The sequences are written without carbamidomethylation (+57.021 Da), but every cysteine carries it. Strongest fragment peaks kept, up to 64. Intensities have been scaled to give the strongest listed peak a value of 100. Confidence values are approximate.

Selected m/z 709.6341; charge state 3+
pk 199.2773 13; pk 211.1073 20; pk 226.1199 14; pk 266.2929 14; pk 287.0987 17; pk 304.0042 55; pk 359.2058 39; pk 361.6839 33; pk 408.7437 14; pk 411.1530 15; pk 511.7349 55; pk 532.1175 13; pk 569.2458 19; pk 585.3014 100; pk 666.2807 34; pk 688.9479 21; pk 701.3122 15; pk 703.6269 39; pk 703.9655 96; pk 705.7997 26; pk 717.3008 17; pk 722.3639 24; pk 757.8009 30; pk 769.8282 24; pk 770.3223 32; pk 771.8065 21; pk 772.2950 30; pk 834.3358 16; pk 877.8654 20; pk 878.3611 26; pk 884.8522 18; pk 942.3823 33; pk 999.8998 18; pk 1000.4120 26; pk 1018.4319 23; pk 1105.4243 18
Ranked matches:
1. KDESEGAGESDGAGDHPEPSR: 99%
PTMs: none; Calculated monoisotopic mass: 2125.8784 Da; Share of listed intensity explained: 64%; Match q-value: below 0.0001; Source protein: A-kinase anchoring protein 12 (AKAP12, A0A3Q1MSB2); Order not fixed by the main ion series: G6-A7, G8-S10, G12-D15, P17-E18, P19-R21
Labelled peaks:
pk 199.2773 13 ?; pk 211.1073 20 ?; pk 226.1199 14 b2-H2O; pk 266.2929 14 ?; pk 287.0987 17 ?; pk 304.0042 55 ?; pk 359.2058 39 y3; pk 361.6839 33 y6^2; pk 408.7437 14 ?; pk 411.1530 15 ?; pk 511.7349 55 y10^2; pk 532.1175 13 ?; pk 569.2458 19 y11^2; pk 585.3014 100 y5; pk 666.2807 34 ?; pk 688.9479 21 ?; pk 701.3122 15 ?; pk 703.6269 39 prec-H2O^3; pk 703.9655 96 prec-NH3^3; pk 705.7997 26 y14^2; pk 717.3008 17 b7; pk 722.3639 24 y6; pk 757.8009 30 ?; pk 769.8282 24 y16^2; pk 770.3223 32 ?; pk 771.8065 21 b16^2; pk 772.2950 30 ?; pk 834.3358 16 y17^2; pk 877.8654 20 y18^2; pk 878.3611 26 y18^2 M+1; pk 884.8522 18 b18^2; pk 942.3823 33 y19^2; pk 999.8998 18 y20^2; pk 1000.4120 26 ?; pk 1018.4319 23 ?; pk 1105.4243 18 b11

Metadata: The material is from Bos taurus. Recorded for this sample: material: testes parenchyma. The proteins were cleaved with trypsin. MS/MS on Q Exactive, fragmentation by HCD.